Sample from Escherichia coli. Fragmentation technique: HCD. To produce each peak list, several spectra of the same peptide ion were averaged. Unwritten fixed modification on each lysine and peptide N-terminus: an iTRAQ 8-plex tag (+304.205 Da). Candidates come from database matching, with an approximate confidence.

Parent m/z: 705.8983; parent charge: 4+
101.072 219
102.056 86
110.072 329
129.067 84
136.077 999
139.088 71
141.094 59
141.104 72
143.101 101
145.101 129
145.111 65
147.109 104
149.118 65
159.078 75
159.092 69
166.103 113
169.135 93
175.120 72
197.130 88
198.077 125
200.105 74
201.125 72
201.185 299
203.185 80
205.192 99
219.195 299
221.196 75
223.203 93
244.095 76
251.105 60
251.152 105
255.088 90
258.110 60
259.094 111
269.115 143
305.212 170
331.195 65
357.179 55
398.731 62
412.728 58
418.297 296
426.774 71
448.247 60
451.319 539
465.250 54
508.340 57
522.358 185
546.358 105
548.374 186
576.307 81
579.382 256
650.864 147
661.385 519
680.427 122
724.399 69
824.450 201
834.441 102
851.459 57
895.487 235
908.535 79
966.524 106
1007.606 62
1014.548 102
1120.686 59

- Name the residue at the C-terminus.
  Lysine, written K.

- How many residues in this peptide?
  21 residues in total.

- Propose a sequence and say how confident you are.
  1) LQDYAAQGAEVLHLVDLTGAK 99%

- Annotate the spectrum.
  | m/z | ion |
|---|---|
| 451.319 | y(1) |
| 522.358 | y(2) |
| 579.382 | y(3) |
| 680.427 | y(4) |
| 908.535 | y(6) |
| 1007.606 | y(7) |
| 1120.686 | y(8) |
| 418.297 | b(1) |
| 546.358 | b(2) |
| 661.385 | b(3) |
| 824.450 | b(4) |
| 895.487 | b(5) |
| 966.524 | b(6) |
| 1014.548 | b(16)^2 |
| 129.067 | int. GA |
| 159.078 | int. TG |
| 200.105 | int. AQ |
| 244.095 | int. QD |
| 251.152 | int. LH |
| 258.110 | int. GAE |
| 357.179 | int. GAEV |
| 465.250 | int. HLVD |
| 101.072 | Imm-Q |
| 102.056 | Imm-E |
| 110.072 | Imm-H |
| 136.077 | Imm-Y |
| 305.212 | intact tag |